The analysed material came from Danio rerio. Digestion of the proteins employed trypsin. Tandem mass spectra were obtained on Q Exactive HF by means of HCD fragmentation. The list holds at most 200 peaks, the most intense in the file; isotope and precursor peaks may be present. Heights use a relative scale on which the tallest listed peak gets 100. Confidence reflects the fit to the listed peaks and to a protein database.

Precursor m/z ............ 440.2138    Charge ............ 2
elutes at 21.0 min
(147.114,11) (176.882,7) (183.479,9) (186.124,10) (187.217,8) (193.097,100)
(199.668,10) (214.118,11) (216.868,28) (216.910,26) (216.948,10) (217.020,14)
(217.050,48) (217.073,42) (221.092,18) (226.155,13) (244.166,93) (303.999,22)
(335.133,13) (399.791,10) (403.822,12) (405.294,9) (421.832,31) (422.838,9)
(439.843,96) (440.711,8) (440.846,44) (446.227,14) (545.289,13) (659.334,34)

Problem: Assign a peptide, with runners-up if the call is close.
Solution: GYNVSDPK
Estimated confidence: 99%

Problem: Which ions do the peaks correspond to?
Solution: y1 (147.114) | internal-NV-CO (186.124) | a2 (193.097) | internal-NV (214.118) | b2 (221.092) | y2-H2O (226.155) | y2 (244.166) | b3 (335.133) | y4 (446.227) | y5 (545.289) | y6 (659.334)

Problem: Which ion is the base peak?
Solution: At m/z 193.097 the ion is a2, which denotes the first 2 residues (GY), charge 1+, minus CO.

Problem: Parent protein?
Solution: Uncharacterized protein si:dkey-56m19.5 (si:dkey-56m19.5, A0ACD6B7M3), residues 11 to 18.

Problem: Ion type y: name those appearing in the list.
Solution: y1, y2, y4, y5 and y6.